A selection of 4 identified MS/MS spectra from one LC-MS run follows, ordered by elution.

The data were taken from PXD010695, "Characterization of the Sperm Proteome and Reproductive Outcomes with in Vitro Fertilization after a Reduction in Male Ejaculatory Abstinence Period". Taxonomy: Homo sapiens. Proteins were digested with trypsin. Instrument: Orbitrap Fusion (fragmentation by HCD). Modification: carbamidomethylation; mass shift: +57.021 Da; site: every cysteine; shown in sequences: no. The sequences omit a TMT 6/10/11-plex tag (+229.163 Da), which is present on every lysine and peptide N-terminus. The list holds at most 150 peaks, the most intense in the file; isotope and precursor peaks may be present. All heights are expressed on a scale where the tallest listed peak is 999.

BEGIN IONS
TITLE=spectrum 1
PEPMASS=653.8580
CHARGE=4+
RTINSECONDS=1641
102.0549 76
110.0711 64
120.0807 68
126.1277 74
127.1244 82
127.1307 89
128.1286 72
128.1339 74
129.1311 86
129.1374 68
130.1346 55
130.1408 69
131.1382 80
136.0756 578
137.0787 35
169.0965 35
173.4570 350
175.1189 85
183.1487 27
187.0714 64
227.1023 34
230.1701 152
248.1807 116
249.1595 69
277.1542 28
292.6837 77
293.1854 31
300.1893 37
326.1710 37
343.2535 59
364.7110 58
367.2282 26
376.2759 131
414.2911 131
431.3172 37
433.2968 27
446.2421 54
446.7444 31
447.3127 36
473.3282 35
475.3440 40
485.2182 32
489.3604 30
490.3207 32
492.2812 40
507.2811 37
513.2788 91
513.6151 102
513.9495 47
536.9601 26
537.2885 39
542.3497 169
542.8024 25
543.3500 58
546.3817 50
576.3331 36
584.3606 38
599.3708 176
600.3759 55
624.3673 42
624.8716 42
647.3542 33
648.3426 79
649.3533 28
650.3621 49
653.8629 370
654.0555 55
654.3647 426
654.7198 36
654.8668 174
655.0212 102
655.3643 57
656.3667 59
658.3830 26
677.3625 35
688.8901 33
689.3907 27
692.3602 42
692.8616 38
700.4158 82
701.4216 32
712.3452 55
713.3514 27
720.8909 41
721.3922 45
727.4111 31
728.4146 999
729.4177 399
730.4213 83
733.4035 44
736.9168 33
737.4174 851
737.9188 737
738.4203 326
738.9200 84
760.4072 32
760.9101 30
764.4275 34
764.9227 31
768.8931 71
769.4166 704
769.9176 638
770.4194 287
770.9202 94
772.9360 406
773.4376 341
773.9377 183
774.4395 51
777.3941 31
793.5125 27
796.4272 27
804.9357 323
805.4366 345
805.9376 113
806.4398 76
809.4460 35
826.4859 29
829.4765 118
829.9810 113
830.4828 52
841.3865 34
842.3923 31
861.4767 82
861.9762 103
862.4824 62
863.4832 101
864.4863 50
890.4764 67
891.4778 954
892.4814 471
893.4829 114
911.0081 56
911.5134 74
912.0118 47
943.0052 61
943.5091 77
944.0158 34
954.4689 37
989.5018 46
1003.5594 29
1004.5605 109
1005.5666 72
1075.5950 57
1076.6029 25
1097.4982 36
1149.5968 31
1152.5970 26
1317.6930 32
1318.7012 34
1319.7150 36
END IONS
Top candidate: LAQGEYIAPEKIENIYM(+15.99)R
Estimated confidence: 0.99
PTMs: oxidation on M17; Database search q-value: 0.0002; Source protein: Long-chain-fatty-acid--CoA ligase 1 (ACSL1, P33121); Position in protein: 562-579; Neutral mass: 2611.403 Da
Fragment matches: imm(E) at 102.0549, reporter at 126.1277, reporter at 127.1244, reporter at 127.1307, reporter at 128.1286, reporter at 128.1339, reporter at 129.1311, reporter at 129.1374, reporter at 130.1346, reporter at 130.1408, reporter at 131.1382, imm(Y) at 136.0756, imm(Y)+i at 137.0787, int(AP) at 169.0965, y1 at 175.1189, int(GE) at 187.0714, int(PE) at 227.1023, intact tag at 230.1701, int(YI-CO) at 249.1595, int(YI) at 277.1542, b1 at 343.2535, b2 at 414.2911, y3 at 485.2182, y10(3+) at 513.2788, y10(3+)+i at 513.6151, y10(3+)+2i at 513.9495, y11(3+) at 536.9601, b3 at 542.3497, b3+i at 543.3500, int(PEK) at 584.3606, b4 at 599.3708, b4+i at 600.3759, y8-CH4SO(2+) at 624.3673, y8-CH4SO(2+)+i at 624.8716, y5-CH4SO at 648.3426, p(4+) at 653.8629, y8(2+) at 656.3667, y9-CH4SO(2+) at 688.8901, y9-CH4SO(2+)+i at 689.3907, a5 at 700.4158, a5+i at 701.4216, y5 at 712.3452, y5+i at 713.3514, y9(2+) at 720.8909, y9(2+)+i at 721.3922, b5 at 728.4146, b5+i at 729.4177, b5+2i at 730.4213, y10-CH4SO(2+) at 737.4174, y10-CH4SO(2+)+i at 737.9188, y10-CH4SO(2+)+2i at 738.4203, y10-CH4SO(2+)+3i at 738.9200, y10-H2O(2+) at 760.4072, y10-H2O(2+)+i at 760.9101, y10(2+) at 769.4166, y10(2+)+i at 769.9176, y10(2+)+2i at 770.4194, y10(2+)+3i at 770.9202, y11-CH4SO(2+) at 772.9360, y11-CH4SO(2+)+i at 773.4376, y11-CH4SO(2+)+2i at 773.9377, y11-CH4SO(2+)+3i at 774.4395, y6-CH4SO at 777.3941, y11-NH3(2+) at 796.4272, y11(2+) at 804.9357, y11(2+)+i at 805.4366, y11(2+)+2i at 805.9376, y11(2+)+3i at 806.4398, int(PEKIE) at 826.4859, y12-CH4SO(2+) at 829.4765, y12-CH4SO(2+)+i at 829.9810, y12-CH4SO(2+)+2i at 830.4828, y6 at 841.3865, y6+i at 842.3923, y12(2+) at 861.4767, y12(2+)+i at 861.9762, y12(2+)+2i at 862.4824, a6 at 863.4832, a6+i at 864.4863, y7-CH4SO at 890.4764, b6 at 891.4778, b6+i at 892.4814, b6+2i at 893.4829, y13-CH4SO(2+) at 911.0081, y13-CH4SO(2+)+i at 911.5134, y13-CH4SO(2+)+2i at 912.0118, y13(2+) at 943.0052, y13(2+)+i at 943.5091, y13(2+)+2i at 944.0158, y7 at 954.4689, b7 at 1004.5605, b7+i at 1005.5666, b8 at 1075.5950, b8+i at 1076.6029

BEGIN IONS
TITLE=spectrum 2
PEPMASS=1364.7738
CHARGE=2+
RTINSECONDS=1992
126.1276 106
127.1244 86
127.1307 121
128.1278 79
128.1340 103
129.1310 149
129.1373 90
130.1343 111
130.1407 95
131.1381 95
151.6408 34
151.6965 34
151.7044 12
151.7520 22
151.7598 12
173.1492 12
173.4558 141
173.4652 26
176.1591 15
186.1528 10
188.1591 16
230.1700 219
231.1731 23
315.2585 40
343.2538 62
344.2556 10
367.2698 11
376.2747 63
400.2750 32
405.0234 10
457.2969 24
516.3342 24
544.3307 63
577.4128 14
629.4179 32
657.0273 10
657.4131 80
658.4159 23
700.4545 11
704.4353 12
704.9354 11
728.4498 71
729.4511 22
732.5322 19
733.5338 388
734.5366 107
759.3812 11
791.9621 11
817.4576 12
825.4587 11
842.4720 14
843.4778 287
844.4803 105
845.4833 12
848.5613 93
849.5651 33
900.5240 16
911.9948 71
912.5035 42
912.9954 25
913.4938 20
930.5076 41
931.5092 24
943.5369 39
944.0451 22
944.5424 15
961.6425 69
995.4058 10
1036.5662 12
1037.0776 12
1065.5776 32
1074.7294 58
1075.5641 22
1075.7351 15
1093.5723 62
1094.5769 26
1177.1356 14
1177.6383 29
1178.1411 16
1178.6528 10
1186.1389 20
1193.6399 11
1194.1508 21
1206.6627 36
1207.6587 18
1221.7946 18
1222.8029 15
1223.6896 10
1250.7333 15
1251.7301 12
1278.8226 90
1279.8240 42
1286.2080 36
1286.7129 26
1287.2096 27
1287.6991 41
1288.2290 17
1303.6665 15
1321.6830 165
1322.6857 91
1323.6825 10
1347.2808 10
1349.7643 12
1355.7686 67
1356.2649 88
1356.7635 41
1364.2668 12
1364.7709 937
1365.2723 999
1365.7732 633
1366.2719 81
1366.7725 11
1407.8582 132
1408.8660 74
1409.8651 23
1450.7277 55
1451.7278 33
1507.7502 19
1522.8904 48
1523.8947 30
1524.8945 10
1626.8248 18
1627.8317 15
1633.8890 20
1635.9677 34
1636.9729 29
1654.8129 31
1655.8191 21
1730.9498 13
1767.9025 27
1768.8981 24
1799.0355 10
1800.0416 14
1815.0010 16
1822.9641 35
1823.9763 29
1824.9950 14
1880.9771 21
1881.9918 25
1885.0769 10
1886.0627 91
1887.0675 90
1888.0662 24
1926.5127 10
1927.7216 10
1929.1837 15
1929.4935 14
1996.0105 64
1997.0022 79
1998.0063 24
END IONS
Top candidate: LGGSLADSYLDEGFLLDKK
Estimated confidence: 0.99
PTMs: only the fixed ones; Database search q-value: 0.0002; Source protein: T-complex protein 1 subunit beta (CCT2, P78371); Position in protein: 205-223; Neutral mass: 2727.533 Da
Fragment matches: reporter at 126.1276, reporter at 127.1244, reporter at 127.1307, reporter at 128.1278, reporter at 128.1340, reporter at 129.1310, reporter at 129.1373, reporter at 130.1343, reporter at 130.1407, reporter at 131.1381, intact tag at 230.1700, intact tag+i at 231.1731, a1 at 315.2585, b1 at 343.2538, b1+i at 344.2556, y1 at 376.2747, b2 at 400.2750, b3 at 457.2969, a4 at 516.3342, b4 at 544.3307, a5 at 629.4179, b5 at 657.4131, b5+i at 658.4159, a6 at 700.4545, b6 at 728.4498, b6+i at 729.4511, y2 at 733.5338, y2+i at 734.5366, b7-H2O at 825.4587, b7 at 843.4778, b7+i at 844.4803, b7+2i at 845.4833, y3 at 848.5613, y3+i at 849.5651, b8 at 930.5076, b8+i at 931.5092, y12(2+) at 943.5369, y12(2+)+i at 944.0451, y12(2+)+2i at 944.5424, y4 at 961.6425, y14(2+) at 1036.5662, a9 at 1065.5776, y5 at 1074.7294, b9-H2O at 1075.5641, y5+i at 1075.7351, b9 at 1093.5723, b9+i at 1094.5769, b18(2+) at 1177.1356, b18(2+)+i at 1177.6383, b18(2+)+2i at 1178.1411, b18(2+)+3i at 1178.6528, y18(2+) at 1193.6399, y18(2+)+i at 1194.1508, b10 at 1206.6627, b10+i at 1207.6587, y6 at 1221.7946, y6+i at 1222.8029, y7 at 1278.8226, y7+i at 1279.8240, b11-H2O at 1303.6665, b11 at 1321.6830, b11+i at 1322.6857, b11+2i at 1323.6825, p-H2O(2+) at 1355.7686, p-H2O(2+)+i at 1356.2649, p-H2O(2+)+2i at 1356.7635, p(2+) at 1364.7709, p(2+)+i at 1365.2723, p(2+)+2i at 1365.7732, p(2+)+3i at 1366.2719, y8 at 1407.8582, y8+i at 1408.8660, y8+2i at 1409.8651, b12 at 1450.7277, b12+i at 1451.7278, b13 at 1507.7502, y9 at 1522.8904, y9+i at 1523.8947, y9+2i at 1524.8945, a14 at 1626.8248, a14+i at 1627.8317, y10 at 1635.9677, y10+i at 1636.9729, b14 at 1654.8129, b14+i at 1655.8191, b15 at 1767.9025, b15+i at 1768.8981, y11 at 1799.0355, y11+i at 1800.0416, b16 at 1880.9771, b16+i at 1881.9918, y12 at 1886.0627, y12+i at 1887.0675, y12+2i at 1888.0662, b17 at 1996.0105, b17+i at 1997.0022, b17+2i at 1998.0063

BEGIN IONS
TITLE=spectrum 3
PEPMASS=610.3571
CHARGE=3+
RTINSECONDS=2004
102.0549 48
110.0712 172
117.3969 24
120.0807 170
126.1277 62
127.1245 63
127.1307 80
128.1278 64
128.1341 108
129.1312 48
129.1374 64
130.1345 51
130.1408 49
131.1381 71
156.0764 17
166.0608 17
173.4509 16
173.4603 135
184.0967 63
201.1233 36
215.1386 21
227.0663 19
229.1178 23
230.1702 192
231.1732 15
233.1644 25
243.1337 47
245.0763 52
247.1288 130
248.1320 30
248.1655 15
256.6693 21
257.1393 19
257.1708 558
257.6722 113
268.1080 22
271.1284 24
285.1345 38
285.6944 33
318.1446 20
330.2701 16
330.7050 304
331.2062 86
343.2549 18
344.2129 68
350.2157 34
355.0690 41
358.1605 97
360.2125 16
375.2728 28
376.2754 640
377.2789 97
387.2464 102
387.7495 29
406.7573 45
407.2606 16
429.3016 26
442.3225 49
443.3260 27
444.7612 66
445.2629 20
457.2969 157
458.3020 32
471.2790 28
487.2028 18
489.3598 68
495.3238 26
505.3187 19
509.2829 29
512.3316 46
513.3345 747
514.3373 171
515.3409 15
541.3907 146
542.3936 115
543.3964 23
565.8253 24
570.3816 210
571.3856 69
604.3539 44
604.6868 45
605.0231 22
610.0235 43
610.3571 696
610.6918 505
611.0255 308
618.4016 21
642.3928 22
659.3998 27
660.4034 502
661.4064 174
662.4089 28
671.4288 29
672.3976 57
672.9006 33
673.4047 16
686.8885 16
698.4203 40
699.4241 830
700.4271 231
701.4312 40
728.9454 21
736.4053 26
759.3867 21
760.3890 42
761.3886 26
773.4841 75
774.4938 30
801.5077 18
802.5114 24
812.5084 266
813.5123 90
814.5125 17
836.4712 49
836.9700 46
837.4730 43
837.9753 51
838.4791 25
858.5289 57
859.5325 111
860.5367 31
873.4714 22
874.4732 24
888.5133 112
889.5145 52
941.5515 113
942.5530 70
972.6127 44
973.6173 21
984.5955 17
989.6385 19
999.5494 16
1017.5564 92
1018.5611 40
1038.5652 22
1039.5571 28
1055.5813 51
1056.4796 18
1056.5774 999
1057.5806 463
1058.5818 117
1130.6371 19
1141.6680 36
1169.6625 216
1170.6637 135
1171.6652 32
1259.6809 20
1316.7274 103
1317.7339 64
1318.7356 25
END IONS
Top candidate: NLLEIEDIFHK
Estimated confidence: 0.99
PTMs: only the fixed ones; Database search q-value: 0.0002; Source protein: Dynein axonemal heavy chain 2 (DNAH2, Q9P225); Position in protein: 423-433; Neutral mass: 1828.049 Da
Fragment matches: imm(E) at 102.0549, imm(H) at 110.0712, imm(F) at 120.0807, reporter at 126.1277, reporter at 127.1245, reporter at 127.1307, reporter at 128.1278, reporter at 128.1341, reporter at 129.1312, reporter at 129.1374, reporter at 130.1345, reporter at 130.1408, reporter at 131.1381, int(DI-CO) at 201.1233, int(LE-CO) at 215.1386, int(ED-H2O) at 227.0663, int(DI) at 229.1178, intact tag at 230.1702, intact tag+i at 231.1732, int(LE) at 243.1337, int(ED) at 245.0763, int(FH-CO) at 257.1393, y2(2+) at 257.1708, y2(2+)+i at 257.6722, int(FH) at 285.1345, y3(2+) at 330.7050, y3(2+)+i at 331.2062, b1 at 344.2129, int(IED) at 358.1605, y1 at 376.2754, y1+i at 377.2789, y4(2+) at 387.2464, y4(2+)+i at 387.7495, a2 at 429.3016, y5(2+) at 444.7612, y5(2+)+i at 445.2629, b2 at 457.2969, b2+i at 458.3020, int(EIED) at 487.2028, y2-H2O at 495.3238, y6(2+) at 509.2829, y2 at 513.3345, y2+i at 514.3373, y2+2i at 515.3409, y7(2+) at 565.8253, b3 at 570.3816, b3+i at 571.3856, p-H2O(3+) at 604.3539, p-H2O(3+)+i at 604.6868, p-H2O(3+)+2i at 605.0231, p(3+) at 610.3571, p(3+)+i at 610.6918, p(3+)+2i at 611.0255, y3-H2O at 642.3928, y3 at 660.4034, y3+i at 661.4064, y3+2i at 662.4089, a4 at 671.4288, y9(2+) at 686.8885, b4 at 699.4241, b4+i at 700.4271, b4+2i at 701.4312, y4 at 773.4841, y4+i at 774.4938, b5 at 812.5084, b5+i at 813.5123, b5+2i at 814.5125, y5 at 888.5133, y5+i at 889.5145, b6 at 941.5515, b6+i at 942.5530, y6-H2O at 999.5494, y6 at 1017.5564, y6+i at 1018.5611, b7-H2O at 1038.5652, b7-NH3 at 1039.5571, b7 at 1056.5774, b7+i at 1057.5806, b7+2i at 1058.5818, y7 at 1130.6371, a8 at 1141.6680, b8 at 1169.6625, b8+i at 1170.6637, b8+2i at 1171.6652, y8 at 1259.6809, b9 at 1316.7274, b9+i at 1317.7339, b9+2i at 1318.7356

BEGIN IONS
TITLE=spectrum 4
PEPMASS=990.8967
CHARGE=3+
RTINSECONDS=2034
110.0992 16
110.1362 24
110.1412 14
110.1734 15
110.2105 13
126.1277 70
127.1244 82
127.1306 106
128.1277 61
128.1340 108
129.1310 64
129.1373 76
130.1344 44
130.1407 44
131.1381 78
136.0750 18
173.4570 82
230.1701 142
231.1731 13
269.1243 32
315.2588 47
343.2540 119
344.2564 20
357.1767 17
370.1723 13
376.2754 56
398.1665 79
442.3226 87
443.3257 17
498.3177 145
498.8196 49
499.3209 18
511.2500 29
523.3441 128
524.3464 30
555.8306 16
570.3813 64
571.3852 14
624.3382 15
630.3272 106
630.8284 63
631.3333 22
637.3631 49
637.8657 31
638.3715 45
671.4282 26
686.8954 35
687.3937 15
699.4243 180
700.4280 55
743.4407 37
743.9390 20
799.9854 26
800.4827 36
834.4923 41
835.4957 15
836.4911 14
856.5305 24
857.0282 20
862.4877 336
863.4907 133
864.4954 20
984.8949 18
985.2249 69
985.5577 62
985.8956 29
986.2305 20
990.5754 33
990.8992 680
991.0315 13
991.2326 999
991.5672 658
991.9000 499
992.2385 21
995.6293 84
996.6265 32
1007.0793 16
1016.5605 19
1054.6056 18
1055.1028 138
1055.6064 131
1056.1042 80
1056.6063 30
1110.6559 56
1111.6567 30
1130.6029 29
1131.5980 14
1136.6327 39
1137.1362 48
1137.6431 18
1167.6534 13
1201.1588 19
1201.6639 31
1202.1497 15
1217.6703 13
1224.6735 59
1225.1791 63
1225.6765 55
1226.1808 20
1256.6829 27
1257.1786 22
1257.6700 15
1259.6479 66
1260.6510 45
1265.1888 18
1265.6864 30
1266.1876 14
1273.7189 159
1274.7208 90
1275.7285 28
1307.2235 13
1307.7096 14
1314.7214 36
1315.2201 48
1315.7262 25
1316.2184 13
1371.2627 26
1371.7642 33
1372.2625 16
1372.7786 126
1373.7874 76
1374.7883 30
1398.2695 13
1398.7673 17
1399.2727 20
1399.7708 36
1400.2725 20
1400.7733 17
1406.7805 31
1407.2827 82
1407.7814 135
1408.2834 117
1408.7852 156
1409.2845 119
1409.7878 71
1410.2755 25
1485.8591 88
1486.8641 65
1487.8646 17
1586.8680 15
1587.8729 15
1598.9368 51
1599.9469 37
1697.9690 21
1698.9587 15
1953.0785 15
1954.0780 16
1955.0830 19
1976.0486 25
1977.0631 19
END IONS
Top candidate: IVQEYPGNELLLVYDKDFK
Estimated confidence: 0.99
PTMs: only the fixed ones; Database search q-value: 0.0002; Source protein: Dynein axonemal intermediate chain 3 (DNAI3, Q8IWG1); Position in protein: 93-111; Neutral mass: 2969.668 Da
Fragment matches: reporter at 126.1277, reporter at 127.1244, reporter at 127.1306, reporter at 128.1277, reporter at 128.1340, reporter at 129.1310, reporter at 129.1373, reporter at 130.1344, reporter at 130.1407, reporter at 131.1381, imm(Y) at 136.0750, intact tag at 230.1701, intact tag+i at 231.1731, int(PGN) at 269.1243, a1 at 315.2588, b1 at 343.2540, b1+i at 344.2564, int(VQE) at 357.1767, y1 at 376.2754, int(PGNE) at 398.1665, b2 at 442.3226, b2+i at 443.3257, y4(2+) at 498.3177, y4(2+)+i at 498.8196, y4(2+)+2i at 499.3209, int(PGNEL) at 511.2500, y2 at 523.3441, y2+i at 524.3464, y5(2+) at 555.8306, b3 at 570.3813, b3+i at 571.3852, int(PGNELL) at 624.3382, y6(2+) at 637.3631, y6(2+)+i at 637.8657, y6(2+)+2i at 638.3715, a4 at 671.4282, y7(2+) at 686.8954, y7(2+)+i at 687.3937, b4 at 699.4243, b4+i at 700.4280, y8(2+) at 743.4407, y8(2+)+i at 743.9390, y9(2+) at 799.9854, y9(2+)+i at 800.4827, a5 at 834.4923, a5+i at 835.4957, y10(2+) at 856.5305, y10(2+)+i at 857.0282, b5 at 862.4877, b5+i at 863.4907, b5+2i at 864.4954, p-H2O(3+) at 984.8949, p-NH3(3+) at 985.2249, p-NH3(3+)+i at 985.5577, p-NH3(3+)+2i at 985.8956, p-NH3(3+)+3i at 986.2305, p(3+) at 990.8992, p(3+)+i at 991.2326, p(3+)+2i at 991.5672, p(3+)+3i at 991.9000, y4 at 995.6293, y4+i at 996.6265, b7 at 1016.5605, y14(2+) at 1055.1028, y14(2+)+i at 1055.6064, y14(2+)+2i at 1056.1042, y14(2+)+3i at 1056.6063, y5 at 1110.6559, y5+i at 1111.6567, b8 at 1130.6029, b8+i at 1131.5980, y15(2+) at 1136.6327, y15(2+)+i at 1137.1362, y15(2+)+2i at 1137.6431, y16(2+) at 1201.1588, y16(2+)+i at 1201.6639, b17(2+) at 1224.6735, b17(2+)+i at 1225.1791, b17(2+)+2i at 1225.6765, b17(2+)+3i at 1226.1808, y6-NH3 at 1256.6829, b9 at 1259.6479, b9+i at 1260.6510, y17(2+) at 1265.1888, y17(2+)+i at 1265.6864, y17(2+)+2i at 1266.1876, y6 at 1273.7189, y6+i at 1274.7208, y6+2i at 1275.7285, y18(2+) at 1314.7214, y18(2+)+i at 1315.2201, y18(2+)+2i at 1315.7262, y18(2+)+3i at 1316.2184, y7 at 1372.7786, y7+i at 1373.7874, y7+2i at 1374.7883, y8 at 1485.8591, y8+i at 1486.8641, y8+2i at 1487.8646, b13 at 1697.9690, b13+i at 1698.9587, b15 at 1976.0486, b15+i at 1977.0631